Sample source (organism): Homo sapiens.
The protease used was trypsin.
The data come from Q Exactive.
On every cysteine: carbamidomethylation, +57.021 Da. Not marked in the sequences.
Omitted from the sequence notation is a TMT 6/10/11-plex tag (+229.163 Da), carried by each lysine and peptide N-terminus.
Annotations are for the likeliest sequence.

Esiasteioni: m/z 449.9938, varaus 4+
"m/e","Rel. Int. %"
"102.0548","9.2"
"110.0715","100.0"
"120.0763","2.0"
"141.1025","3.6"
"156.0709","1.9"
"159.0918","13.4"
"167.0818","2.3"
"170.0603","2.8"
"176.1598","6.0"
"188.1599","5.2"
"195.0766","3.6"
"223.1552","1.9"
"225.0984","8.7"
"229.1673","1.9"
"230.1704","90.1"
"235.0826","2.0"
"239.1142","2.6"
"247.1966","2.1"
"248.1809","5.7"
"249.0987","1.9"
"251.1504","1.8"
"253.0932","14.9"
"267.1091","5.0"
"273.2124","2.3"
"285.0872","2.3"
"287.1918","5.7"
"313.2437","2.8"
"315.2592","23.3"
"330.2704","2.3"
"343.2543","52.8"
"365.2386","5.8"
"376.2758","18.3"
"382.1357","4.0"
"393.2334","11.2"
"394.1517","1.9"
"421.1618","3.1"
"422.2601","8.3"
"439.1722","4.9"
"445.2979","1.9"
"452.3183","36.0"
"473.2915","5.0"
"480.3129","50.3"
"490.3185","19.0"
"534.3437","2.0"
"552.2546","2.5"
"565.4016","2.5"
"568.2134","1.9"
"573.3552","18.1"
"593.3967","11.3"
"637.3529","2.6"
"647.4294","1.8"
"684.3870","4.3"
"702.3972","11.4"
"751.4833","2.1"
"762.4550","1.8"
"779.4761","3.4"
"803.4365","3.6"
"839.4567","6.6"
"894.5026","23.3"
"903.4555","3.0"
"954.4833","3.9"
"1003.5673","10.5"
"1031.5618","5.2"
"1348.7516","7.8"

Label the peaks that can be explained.
376.2758	y1 +K
490.3185	y2 +N
637.3529	y3 +M(ox)
903.4555	y5 +HE
343.2543	b1 +L
480.3129	b2 +H
593.3967	b3 +L
779.4761	b4 +W
894.5026	b5 +D
1031.5618	b6 +H
473.2915	y2-NH3
573.3552	y3-CH4SO
702.3972	y4-CH4SO
839.4567	y5-CH4SO
954.4833	y6-CH4SO
315.2592	a1
452.3183	a2
565.4016	a3
751.4833	a4
1003.5673	a6
223.1552	HL-CO internal
225.0984	DH-CO internal
239.1142	HE-CO internal
249.0987	HE-H2O internal
251.1504	HL internal
253.0932	DH internal
267.1091	HE internal
382.1357	DHE internal
439.1722	WDH internal
552.2546	HLWD internal
568.2134	WDHE internal
102.0548	imm E
110.0715	imm H
159.0918	imm W
230.1704	cleaved tag

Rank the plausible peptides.
  LHLWDHEM(ox)NK (0.99)

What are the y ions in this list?
y1, y2, y3 and y5.

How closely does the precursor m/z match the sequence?
The error is +0.9 ppm relative to the theoretical m/z of 449.9934.